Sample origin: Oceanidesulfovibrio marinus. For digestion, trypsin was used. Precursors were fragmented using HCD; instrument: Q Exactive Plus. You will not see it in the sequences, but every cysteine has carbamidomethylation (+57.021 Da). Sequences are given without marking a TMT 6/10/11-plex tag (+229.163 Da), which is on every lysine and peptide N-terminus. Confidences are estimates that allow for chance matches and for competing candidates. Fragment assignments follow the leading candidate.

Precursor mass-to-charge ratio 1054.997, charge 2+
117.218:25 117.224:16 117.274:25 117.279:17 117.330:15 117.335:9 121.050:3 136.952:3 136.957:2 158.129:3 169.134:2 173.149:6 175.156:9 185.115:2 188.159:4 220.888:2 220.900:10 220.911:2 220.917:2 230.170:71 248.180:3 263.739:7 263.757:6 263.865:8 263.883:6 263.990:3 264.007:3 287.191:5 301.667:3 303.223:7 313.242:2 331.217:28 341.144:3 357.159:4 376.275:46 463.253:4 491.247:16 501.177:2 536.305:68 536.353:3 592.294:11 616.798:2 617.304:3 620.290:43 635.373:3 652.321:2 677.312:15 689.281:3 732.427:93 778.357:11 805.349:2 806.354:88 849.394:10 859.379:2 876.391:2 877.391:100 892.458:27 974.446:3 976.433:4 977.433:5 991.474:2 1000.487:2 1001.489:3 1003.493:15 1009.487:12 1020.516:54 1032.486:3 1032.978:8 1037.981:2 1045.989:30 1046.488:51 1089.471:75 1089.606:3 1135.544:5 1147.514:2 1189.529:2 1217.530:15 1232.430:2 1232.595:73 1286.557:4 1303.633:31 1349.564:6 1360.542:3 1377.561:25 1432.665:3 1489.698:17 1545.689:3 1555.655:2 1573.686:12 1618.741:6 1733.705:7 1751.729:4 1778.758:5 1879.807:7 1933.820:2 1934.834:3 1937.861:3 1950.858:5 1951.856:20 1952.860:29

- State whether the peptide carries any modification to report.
  No modifications to list.

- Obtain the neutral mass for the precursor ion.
  2107.979 Da, i.e. (m/z − 1.00728) × 2.

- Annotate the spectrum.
  376.275 is y1 | 536.305 is y2 | 635.373 is y3 | 732.427 is y4 | 892.458 is y5 | 1020.516 is y6 | 1135.544 is y7 | 1232.595 is y8 | 616.798 is y8 2+ | 1303.633 is y9 | 652.321 is y9 2+ | 1432.665 is y10 | 1489.698 is y11 | 1618.741 is y12 | 1778.758 is y13 | 331.217 is b1 | 491.247 is b2 | 620.290 is b3 | 677.312 is b4 | 806.354 is b5 | 877.391 is b6 | 974.446 is b7 | 1089.471 is b8 | 1217.530 is b9 | 1377.561 is b10 | 1573.686 is b12 | 1733.705 is b13 | 1003.493 is y6-NH3 | 859.379 is b6-H2O | 1360.542 is b10-NH3 | 303.223 is a1 | 463.253 is a2 | 592.294 is a3 | 778.357 is a5 | 849.394 is a6 | 1189.529 is a9 | 1349.564 is a10 | 1545.689 is a12 | 1045.989 is precursor-H2O 2+ | 1046.488 is precursor-NH3 2+ | 341.144 is int. PDQ | 357.159 is int. CPV | 501.177 is int. PDQC | 230.170 is tag ion | 617.304 is y8 2+ M+1

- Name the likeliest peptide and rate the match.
  #1 TCEGEAPDQCPVCK 0.99

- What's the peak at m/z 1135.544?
  The peak at m/z 1135.544 belongs to y7, i.e. the last 7 residues (DQCPVCK), charge 1+.

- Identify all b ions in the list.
  b1, b2, b3, b4, b5, b6, b7, b8, b9, b10, b12 and b13.

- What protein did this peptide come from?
  Rubrerythrin family protein (DQK91_17010, A0A6P1ZDZ5), residues 141 to 154.

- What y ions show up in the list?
  y1, y2, y3, y4, y5, y6, y7, y8, y9, y10, y11, y12 and y13.